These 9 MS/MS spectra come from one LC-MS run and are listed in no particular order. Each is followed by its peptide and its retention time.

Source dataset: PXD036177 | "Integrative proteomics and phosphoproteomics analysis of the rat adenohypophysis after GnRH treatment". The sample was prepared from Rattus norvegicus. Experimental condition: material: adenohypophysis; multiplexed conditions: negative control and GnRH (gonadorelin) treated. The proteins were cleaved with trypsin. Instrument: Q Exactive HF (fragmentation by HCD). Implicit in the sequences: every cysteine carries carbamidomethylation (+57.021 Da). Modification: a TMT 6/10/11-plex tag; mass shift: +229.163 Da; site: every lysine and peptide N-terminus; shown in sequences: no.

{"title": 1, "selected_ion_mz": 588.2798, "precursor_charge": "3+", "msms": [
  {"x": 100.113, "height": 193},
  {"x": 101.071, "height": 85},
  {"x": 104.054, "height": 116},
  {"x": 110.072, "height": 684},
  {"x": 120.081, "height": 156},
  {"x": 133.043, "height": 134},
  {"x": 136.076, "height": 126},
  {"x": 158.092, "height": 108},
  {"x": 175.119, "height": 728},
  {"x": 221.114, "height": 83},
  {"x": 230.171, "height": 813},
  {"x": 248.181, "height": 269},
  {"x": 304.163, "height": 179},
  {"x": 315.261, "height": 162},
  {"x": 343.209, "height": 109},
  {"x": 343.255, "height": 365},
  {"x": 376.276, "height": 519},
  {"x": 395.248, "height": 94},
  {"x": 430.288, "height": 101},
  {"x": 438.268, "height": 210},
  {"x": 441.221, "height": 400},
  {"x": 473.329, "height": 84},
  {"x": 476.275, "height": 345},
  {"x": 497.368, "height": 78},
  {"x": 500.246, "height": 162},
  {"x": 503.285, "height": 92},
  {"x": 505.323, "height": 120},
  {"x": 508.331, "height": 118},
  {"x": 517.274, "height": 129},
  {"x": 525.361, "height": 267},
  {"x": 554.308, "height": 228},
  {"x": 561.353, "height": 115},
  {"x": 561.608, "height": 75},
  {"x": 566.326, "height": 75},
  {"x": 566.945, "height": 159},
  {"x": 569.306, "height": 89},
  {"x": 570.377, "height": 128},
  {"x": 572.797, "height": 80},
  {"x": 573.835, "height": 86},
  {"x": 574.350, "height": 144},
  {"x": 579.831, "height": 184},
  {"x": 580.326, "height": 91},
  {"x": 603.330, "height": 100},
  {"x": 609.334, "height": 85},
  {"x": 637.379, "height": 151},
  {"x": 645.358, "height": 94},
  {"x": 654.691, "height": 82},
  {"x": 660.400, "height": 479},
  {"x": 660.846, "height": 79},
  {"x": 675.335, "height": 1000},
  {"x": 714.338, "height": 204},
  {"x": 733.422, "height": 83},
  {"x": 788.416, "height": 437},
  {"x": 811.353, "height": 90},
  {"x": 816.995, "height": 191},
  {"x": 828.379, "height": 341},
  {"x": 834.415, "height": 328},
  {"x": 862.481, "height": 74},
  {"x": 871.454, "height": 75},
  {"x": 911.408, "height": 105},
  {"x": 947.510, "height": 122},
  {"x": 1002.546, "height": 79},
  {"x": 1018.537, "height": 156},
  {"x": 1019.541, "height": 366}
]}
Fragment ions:
y1 +R: 175.119
y2 +E: 304.163
y3 +H: 441.221
y3++: 221.114
y4 +L: 554.308
y5 +C: 714.338
y6 +N: 828.379
b1 +L: 343.255
b2 +C: 503.285
b4 +GD: 675.335
b5 +L: 788.416
y1-NH3: 158.092
y6-NH3: 811.353
b6-CH4SO: 871.454
a1: 315.261
parent-CH4SO+++: 566.945
immonium M: 104.054
immonium H: 110.072
immonium C(cam): 133.043
cleaved tag: 230.171
Top hit: LCGDLM[Oxidation]NCLHER (prob. 99%)
RT (min): 30.7

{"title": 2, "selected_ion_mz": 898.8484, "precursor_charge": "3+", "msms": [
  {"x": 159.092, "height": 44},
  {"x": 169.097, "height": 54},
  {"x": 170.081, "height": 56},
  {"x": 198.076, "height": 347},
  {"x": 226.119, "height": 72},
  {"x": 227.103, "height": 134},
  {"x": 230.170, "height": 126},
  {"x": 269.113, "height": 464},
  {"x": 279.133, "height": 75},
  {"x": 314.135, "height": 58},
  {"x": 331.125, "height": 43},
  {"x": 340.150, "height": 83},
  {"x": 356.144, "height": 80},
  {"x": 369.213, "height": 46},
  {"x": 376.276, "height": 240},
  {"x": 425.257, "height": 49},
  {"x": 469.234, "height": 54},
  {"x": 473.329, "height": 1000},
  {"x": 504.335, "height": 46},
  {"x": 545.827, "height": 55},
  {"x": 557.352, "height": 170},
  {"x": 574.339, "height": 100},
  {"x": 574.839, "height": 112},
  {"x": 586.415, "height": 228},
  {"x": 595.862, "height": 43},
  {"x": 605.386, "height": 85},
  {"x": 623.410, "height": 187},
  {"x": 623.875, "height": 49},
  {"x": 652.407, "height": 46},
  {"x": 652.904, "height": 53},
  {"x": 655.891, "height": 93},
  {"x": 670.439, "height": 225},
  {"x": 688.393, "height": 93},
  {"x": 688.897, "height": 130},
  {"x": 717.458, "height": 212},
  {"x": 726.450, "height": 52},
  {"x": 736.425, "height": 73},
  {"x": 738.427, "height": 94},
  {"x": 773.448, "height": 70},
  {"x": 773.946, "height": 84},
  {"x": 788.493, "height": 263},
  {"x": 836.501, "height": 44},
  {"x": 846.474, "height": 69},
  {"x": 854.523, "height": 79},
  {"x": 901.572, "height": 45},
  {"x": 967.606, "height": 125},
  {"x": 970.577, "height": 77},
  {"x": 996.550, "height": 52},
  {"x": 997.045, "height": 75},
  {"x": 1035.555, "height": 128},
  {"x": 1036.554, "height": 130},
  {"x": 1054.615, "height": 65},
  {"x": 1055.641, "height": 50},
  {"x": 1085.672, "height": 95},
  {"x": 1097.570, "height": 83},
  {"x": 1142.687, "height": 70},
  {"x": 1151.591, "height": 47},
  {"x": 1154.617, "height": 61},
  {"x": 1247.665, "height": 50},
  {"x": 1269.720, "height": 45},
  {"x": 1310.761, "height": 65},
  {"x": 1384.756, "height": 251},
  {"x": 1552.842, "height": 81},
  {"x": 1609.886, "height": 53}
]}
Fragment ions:
y1 +K: 376.276
y2 +P: 473.329
y3 +L: 586.415
y4 +M: 717.458
y5 +A: 788.493
y6 +L: 901.572
y8 +PS: 1085.672
y9 +G: 1142.687
y11 +PA: 1310.761
y11++: 655.891
b3 +VLD: 557.352
b4 +L: 670.439
b6 +PS: 854.523
b7 +L: 967.606
b10 +SSQ: 1269.720
b11 +D: 1384.756
b13 +PA: 1552.842
b14 +G: 1609.886
b6-H2O: 836.501
internal PA: 169.097
internal PAG: 226.119
internal SQD: 331.125
internal PSLA: 369.213
cleaved tag: 230.170
Top hit: VLDLPSLSSQDPAGPSLAMLPK (prob. 99%)
RT (min): 52.9

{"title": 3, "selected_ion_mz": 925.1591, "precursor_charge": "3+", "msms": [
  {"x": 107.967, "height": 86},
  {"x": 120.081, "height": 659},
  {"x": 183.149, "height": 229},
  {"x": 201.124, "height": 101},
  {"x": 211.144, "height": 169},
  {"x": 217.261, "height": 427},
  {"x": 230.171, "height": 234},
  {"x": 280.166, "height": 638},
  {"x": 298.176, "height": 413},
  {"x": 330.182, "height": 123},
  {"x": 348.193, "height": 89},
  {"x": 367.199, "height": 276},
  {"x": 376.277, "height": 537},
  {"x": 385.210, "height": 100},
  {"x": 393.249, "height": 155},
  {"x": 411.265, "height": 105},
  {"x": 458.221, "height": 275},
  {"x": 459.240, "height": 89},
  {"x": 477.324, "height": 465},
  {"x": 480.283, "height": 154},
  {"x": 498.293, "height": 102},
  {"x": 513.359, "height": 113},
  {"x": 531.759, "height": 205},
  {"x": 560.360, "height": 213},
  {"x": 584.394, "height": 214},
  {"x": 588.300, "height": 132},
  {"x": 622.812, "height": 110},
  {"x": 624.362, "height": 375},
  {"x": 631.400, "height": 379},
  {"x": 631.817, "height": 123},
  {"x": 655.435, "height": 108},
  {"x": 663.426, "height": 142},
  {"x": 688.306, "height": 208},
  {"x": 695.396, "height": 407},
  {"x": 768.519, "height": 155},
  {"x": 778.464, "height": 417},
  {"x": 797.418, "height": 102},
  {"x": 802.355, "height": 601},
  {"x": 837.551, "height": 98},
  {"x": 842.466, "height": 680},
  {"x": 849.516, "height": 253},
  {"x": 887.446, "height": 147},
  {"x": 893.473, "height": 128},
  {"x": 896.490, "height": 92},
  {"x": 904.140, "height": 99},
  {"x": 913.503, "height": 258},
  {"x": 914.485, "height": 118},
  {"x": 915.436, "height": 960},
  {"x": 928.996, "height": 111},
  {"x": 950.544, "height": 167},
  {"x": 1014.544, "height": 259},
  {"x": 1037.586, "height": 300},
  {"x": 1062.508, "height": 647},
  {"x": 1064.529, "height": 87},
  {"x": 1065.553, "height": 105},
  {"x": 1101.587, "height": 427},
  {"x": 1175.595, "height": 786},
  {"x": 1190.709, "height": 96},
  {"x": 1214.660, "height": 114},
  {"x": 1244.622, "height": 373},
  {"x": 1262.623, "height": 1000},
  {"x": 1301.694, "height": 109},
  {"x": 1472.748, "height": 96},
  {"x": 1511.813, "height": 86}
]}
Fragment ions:
y1 +K: 376.277
y2 +T: 477.324
y3 +M[Oxidation]: 624.362
y4 +A: 695.396
y5 +F: 842.466
y6 +A: 913.503
y7 +T: 1014.544
y8 +S: 1101.587
y9 +I: 1214.660
y10 +S: 1301.694
b2 +ND: 459.240
b4 +ND: 688.306
b5 +N: 802.355
b6 +I: 915.436
b7 +F: 1062.508
b8 +L: 1175.595
b9 +S: 1262.623
b11 +PL: 1472.748
y3-CH4SO: 560.360
y4-CH4SO: 631.400
y5-CH4SO: 778.464
y8-CH4SO: 1037.586
b9-H2O: 1244.622
a6: 887.446
internal PL-CO: 183.149
internal LS: 201.124
internal PL: 211.144
internal LSP-H2O: 280.166
internal LSP: 298.176
internal FLS-H2O: 330.182
internal FLS: 348.193
internal SPLS: 385.210
internal PLSIS: 498.293
immonium F: 120.081
cleaved tag: 230.171
Top hit: NDNDNIFLSPLSISTAFAM[Oxidation]TK (prob. 99%)
RT (min): 55.1

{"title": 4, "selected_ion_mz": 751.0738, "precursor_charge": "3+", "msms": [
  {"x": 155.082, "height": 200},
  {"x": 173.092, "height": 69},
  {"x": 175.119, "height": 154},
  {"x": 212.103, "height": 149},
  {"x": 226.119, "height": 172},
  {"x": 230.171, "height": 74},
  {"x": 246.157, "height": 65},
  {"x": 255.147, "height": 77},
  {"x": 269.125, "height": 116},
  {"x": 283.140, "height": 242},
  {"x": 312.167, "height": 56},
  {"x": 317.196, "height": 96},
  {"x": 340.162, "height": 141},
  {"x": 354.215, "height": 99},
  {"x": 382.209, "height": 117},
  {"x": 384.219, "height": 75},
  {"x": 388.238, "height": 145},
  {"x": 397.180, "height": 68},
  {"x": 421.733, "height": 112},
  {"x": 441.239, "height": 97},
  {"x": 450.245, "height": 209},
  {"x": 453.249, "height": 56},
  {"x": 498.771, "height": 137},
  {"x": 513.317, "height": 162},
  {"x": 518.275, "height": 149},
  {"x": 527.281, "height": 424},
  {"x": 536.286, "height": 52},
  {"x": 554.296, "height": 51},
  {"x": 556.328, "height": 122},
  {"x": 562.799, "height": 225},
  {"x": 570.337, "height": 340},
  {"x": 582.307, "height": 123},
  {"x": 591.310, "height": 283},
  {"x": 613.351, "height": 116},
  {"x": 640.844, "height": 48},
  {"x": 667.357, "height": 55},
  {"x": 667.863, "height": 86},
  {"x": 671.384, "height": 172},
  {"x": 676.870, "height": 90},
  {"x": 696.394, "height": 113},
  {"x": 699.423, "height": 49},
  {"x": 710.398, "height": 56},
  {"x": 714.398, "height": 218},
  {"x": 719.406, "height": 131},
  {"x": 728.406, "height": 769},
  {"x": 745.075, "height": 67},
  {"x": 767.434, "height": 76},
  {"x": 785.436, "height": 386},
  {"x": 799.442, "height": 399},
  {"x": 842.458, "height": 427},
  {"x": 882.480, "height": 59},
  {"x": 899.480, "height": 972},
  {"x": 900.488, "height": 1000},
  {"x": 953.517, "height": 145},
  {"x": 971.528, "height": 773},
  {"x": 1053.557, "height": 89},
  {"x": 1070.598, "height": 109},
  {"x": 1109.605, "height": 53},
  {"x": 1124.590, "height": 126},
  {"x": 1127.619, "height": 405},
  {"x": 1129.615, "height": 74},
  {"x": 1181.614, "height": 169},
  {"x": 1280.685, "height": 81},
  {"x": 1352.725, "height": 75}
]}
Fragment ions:
y1 +R: 175.119
y2 +A: 246.157
y3 +A: 317.196
y5 +PV: 513.317
y6 +G: 570.337
y7 +T: 671.384
y8 +G: 728.406
y9 +A: 799.442
y10 +T: 900.488
y11 +A: 971.528
y12 +V: 1070.598
y13 +G: 1127.619
y16 +PGA: 1352.725
y16++: 676.870
b2 +AS: 388.238
b4 +PA: 556.328
b5 +G: 613.351
b6 +T: 714.398
b7 +A: 785.436
b8 +G: 842.458
b9 +G: 899.480
b11 +PG: 1053.557
b12 +A: 1124.590
b13 +G: 1181.614
b14 +V: 1280.685
y8-H2O: 710.398
y10-H2O: 882.480
y11-H2O: 953.517
y13-H2O: 1109.605
y16-H2O++: 667.863
b6-H2O: 696.394
parent-H2O+++: 745.075
internal GP: 155.082
internal TA: 173.092
internal GGP: 212.103
internal PAG: 226.119
internal GGPG: 269.125
internal AGGP: 283.140
internal PGAGV: 382.209
internal PGAGVA: 453.249
cleaved tag: 230.171
Top hit: ASPAGTAGGPGAGVATAGTGPVAAR (prob. 99%)
RT (min): 26.8

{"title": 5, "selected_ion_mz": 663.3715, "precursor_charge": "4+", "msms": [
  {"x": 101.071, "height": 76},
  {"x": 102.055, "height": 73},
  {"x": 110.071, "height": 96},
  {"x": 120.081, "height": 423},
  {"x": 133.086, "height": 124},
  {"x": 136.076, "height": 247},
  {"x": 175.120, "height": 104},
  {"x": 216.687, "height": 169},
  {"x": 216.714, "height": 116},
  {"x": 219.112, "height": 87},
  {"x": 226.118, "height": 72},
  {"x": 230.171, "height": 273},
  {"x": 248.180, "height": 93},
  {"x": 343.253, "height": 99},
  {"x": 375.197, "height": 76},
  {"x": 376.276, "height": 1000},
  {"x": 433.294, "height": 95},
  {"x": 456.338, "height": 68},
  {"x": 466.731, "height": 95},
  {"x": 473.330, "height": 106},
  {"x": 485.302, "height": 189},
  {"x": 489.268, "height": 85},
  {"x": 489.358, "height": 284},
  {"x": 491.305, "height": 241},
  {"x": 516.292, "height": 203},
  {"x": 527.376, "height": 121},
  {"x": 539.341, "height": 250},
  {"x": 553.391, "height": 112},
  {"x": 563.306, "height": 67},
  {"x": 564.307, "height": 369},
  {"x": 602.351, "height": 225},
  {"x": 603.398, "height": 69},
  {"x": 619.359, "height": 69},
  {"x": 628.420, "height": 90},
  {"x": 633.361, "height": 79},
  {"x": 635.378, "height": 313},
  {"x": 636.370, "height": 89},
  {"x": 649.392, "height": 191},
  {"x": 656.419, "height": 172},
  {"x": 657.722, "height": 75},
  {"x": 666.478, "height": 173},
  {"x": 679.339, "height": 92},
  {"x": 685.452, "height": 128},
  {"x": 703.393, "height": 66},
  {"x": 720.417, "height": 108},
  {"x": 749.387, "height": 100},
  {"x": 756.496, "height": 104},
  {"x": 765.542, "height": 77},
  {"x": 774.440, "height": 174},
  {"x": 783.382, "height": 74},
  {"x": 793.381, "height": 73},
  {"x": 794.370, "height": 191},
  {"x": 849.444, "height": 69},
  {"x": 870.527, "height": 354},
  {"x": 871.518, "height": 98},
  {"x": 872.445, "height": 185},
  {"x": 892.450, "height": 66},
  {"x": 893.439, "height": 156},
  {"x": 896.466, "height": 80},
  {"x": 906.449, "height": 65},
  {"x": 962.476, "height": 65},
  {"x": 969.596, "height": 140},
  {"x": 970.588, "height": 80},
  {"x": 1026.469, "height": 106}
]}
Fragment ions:
y1 +K: 376.276
y2 +L: 489.358
y3 +C: 649.392
y6 +DDM[Oxidation]: 1026.469
b1 +I: 343.253
b2 +L: 456.338
b3 +A: 527.376
b4 +T: 628.420
b5 +G: 685.452
b6 +A: 756.496
b7 +N: 870.527
b8 +V: 969.596
y5-H2O: 893.439
cleaved tag: 230.171
Top hit: ILATGANVILTTGGIDDM[Oxidation]CLK (prob. 99%)
RT (min): 50.5

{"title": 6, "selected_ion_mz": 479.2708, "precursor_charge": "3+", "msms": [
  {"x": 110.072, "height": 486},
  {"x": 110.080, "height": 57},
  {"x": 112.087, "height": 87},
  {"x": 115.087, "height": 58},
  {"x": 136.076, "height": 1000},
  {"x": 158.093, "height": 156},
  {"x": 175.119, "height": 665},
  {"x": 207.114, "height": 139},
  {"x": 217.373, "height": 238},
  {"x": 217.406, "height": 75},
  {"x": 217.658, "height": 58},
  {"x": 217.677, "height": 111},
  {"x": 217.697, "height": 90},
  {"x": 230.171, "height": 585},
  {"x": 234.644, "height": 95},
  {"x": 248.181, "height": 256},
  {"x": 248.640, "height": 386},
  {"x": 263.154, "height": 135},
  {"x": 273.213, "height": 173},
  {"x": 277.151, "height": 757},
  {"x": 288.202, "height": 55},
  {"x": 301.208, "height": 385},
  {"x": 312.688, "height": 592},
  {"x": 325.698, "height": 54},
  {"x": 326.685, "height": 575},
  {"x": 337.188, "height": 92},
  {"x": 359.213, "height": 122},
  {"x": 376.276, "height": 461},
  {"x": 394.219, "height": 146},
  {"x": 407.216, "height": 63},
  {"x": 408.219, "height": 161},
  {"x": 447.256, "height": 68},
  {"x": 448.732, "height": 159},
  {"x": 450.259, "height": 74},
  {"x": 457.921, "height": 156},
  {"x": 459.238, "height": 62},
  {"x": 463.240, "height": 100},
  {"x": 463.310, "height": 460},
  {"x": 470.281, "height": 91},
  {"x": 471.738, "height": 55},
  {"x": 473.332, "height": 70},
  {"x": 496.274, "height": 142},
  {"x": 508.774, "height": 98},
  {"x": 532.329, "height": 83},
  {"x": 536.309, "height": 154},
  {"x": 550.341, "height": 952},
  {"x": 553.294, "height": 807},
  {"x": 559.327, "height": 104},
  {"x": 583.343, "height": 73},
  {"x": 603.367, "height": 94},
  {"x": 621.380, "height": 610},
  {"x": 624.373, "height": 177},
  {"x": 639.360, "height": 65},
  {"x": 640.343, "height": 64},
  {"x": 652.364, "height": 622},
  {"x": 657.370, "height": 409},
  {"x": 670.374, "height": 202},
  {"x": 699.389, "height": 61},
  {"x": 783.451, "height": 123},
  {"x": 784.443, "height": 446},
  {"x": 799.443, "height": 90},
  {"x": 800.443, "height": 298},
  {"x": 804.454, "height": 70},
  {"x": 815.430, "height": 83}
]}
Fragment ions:
y1 +K: 376.276
y2 +S: 463.310
y3 +S: 550.341
y4 +A: 621.380
y5 +Y: 784.443
b1 +E: 359.213
b2 +H: 496.274
b2++: 248.640
b3 +G: 553.294
b3++: 277.151
b4 +V: 652.364
b4++: 326.685
b5 +Y: 815.430
b5++: 408.219
y3-H2O: 532.329
y4-H2O: 603.367
a4: 624.373
immonium H: 110.072
immonium Y: 136.076
cleaved tag: 230.171
Top hit: EHGVYASSK (prob. 99%)
RT (min): 13.8

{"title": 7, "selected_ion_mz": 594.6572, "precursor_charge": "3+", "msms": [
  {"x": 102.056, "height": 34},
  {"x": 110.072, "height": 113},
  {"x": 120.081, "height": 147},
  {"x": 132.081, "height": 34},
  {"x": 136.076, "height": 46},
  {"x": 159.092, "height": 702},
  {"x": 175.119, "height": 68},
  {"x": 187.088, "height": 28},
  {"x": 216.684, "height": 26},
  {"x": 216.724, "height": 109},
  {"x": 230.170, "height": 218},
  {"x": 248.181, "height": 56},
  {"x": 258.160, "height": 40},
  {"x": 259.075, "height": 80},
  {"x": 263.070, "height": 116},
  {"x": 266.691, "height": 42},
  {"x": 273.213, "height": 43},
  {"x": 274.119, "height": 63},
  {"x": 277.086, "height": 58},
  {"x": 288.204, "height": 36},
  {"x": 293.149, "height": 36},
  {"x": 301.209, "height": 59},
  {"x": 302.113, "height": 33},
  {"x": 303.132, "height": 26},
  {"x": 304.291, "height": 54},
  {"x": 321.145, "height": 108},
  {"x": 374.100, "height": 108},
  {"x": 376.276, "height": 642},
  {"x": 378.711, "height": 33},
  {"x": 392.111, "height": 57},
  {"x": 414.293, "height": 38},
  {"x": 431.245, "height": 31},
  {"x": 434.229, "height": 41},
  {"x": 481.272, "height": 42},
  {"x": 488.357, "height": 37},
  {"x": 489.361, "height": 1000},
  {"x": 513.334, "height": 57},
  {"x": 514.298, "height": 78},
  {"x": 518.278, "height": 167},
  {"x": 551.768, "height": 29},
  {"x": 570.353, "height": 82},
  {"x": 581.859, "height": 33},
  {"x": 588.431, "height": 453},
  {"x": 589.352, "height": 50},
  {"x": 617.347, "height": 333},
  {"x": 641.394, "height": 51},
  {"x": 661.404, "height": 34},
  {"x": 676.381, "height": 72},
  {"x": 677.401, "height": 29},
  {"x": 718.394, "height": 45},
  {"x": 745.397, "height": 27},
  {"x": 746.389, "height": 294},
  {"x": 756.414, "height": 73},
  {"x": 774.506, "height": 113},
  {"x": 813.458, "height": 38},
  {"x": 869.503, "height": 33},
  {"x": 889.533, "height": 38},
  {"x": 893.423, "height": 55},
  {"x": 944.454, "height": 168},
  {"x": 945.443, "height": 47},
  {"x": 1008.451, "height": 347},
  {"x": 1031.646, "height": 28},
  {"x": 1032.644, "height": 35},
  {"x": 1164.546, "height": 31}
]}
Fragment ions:
y1 +K: 376.276
y2 +L: 489.361
y3 +V: 588.431
y4 +W: 774.506
y5 +D: 889.533
b2 +SN: 431.245
b3 +S: 518.278
b4 +V: 617.347
b5 +E: 746.389
b6 +M[Oxidation]: 893.423
b7 +D: 1008.451
b7-CH4SO: 944.454
a4: 589.352
a5: 718.394
internal EM[Oxidation]-H2O: 259.075
internal M[Oxidation]D: 263.070
internal DW-CO: 274.119
internal EM[Oxidation]: 277.086
internal DW: 302.113
internal EM[Oxidation]D-H2O: 374.100
internal EM[Oxidation]D: 392.111
immonium E: 102.056
immonium W: 159.092
cleaved tag: 230.170
Top hit: SNSVEM[Oxidation]DWVLK (prob. 99%)
RT (min): 43.4

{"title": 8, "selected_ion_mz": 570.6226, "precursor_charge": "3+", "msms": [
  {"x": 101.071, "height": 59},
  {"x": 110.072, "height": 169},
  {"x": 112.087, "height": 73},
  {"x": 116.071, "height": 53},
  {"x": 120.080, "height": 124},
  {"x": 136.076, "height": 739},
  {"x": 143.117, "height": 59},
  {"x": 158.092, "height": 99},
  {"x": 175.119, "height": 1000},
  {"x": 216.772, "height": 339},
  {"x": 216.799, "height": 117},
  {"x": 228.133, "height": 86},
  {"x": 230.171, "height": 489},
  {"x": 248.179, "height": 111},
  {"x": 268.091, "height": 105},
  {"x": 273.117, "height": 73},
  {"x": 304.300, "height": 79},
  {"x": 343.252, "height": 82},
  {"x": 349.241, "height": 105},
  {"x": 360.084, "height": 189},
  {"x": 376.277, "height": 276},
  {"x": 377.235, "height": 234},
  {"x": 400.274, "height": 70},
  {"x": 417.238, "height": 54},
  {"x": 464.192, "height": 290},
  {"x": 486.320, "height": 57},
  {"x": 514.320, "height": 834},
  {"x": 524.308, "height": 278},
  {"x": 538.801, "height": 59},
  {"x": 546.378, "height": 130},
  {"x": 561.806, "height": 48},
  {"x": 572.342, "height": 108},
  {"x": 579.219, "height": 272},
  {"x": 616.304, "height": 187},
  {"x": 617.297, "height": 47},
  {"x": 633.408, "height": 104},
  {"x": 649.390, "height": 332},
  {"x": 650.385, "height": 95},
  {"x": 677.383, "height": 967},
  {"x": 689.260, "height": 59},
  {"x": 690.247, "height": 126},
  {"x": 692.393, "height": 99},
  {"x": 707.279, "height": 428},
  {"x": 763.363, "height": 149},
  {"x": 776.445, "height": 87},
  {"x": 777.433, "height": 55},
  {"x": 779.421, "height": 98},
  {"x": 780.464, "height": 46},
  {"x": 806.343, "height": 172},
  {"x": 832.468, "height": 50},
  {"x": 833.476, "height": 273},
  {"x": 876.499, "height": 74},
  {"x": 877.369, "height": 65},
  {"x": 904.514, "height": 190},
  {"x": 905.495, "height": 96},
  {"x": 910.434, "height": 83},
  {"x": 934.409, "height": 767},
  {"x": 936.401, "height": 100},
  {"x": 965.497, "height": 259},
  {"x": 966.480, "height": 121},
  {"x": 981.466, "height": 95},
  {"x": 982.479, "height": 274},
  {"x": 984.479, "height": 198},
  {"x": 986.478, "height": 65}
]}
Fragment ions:
y1 +R: 175.119
y3 +CE: 464.192
y4 +D: 579.219
y5 +Q: 707.279
y6 +V: 806.343
y7 +A: 877.369
y8 +G: 934.409
b1 +L: 343.252
b2 +G: 400.274
b3 +N: 514.320
b4 +Y: 677.383
b5 +V: 776.445
b6 +G: 833.476
b7 +A: 904.514
y1-NH3: 158.092
y5-H2O: 689.260
y5-NH3: 690.247
a3: 486.320
a4: 649.390
internal VQ: 228.133
immonium Q: 101.071
immonium R-NH3: 112.087
immonium Y: 136.076
cleaved tag: 230.171
Top hit: LGNYVGAVQDCER (prob. 99%)
RT (min): 34.8

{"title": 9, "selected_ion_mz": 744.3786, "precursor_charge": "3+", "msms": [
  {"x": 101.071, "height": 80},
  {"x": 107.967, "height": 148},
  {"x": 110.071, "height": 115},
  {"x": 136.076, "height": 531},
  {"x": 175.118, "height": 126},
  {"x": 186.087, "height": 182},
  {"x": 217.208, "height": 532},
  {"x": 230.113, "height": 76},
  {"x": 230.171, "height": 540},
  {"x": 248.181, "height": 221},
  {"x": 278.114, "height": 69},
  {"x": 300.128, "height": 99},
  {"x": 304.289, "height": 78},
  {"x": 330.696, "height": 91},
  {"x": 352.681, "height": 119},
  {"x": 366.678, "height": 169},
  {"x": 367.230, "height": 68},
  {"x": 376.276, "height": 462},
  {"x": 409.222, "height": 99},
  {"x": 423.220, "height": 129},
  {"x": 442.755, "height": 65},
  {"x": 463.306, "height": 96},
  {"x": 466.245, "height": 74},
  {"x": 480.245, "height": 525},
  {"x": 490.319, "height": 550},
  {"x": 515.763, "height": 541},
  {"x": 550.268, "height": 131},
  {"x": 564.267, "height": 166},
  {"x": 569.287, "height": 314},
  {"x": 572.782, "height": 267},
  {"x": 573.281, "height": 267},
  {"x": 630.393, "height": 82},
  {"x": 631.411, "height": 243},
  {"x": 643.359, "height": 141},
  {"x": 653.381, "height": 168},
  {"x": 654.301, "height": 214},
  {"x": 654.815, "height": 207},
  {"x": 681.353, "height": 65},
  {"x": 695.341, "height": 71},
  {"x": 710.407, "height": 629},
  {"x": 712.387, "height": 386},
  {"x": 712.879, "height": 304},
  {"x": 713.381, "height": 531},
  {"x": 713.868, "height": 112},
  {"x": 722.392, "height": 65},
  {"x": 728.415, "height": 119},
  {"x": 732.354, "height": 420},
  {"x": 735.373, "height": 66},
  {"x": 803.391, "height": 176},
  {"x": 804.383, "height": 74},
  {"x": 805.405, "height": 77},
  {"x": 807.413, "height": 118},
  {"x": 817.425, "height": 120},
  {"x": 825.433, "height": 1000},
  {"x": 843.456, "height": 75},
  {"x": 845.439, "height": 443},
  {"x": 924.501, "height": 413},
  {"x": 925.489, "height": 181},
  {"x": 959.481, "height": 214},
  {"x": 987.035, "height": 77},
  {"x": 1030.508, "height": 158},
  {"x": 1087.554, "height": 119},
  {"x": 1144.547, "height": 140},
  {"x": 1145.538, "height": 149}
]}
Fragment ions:
y1 +K: 376.276
y2 +N: 490.319
y3 +Y: 653.381
y4 +G: 710.407
y5 +D: 825.433
y6 +V: 924.501
y7 +Y: 1087.554
b1 +H: 367.230
b3 +SD: 569.287
b4 +Y: 732.354
b4++: 366.678
b5 +I: 845.439
b5++: 423.220
b6 +N: 959.481
b6++: 480.245
b7 +A: 1030.508
b7++: 515.763
b8 +N: 1144.547
b8++: 572.782
y5-H2O: 807.413
b8-NH3++: 564.267
b10-NH3++: 695.341
internal NA: 186.087
internal NY: 278.114
internal NAN: 300.128
immonium H: 110.071
immonium Y: 136.076
cleaved tag: 230.171
b8++ 13C: 573.281
Top hit: HSDYINANYVDGYNK (prob. 99%)
RT (min): 31.6